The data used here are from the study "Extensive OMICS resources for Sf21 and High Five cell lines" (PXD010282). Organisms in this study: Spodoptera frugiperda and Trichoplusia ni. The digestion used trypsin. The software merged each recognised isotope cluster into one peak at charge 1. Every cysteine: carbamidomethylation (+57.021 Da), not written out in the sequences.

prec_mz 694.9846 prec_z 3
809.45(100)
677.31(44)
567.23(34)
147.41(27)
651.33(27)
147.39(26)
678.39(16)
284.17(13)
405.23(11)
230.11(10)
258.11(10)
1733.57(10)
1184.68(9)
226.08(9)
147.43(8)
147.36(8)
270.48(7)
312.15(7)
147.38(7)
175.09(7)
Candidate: QNGPSEM[Oxidation]EQEQPDVITHK [60%]
Precursor neutral mass: 2081.932 Da
Fragment ions: b2-17 at 226.08 | y2 at 284.17 | y7^2+ at 405.23 | y7 at 809.45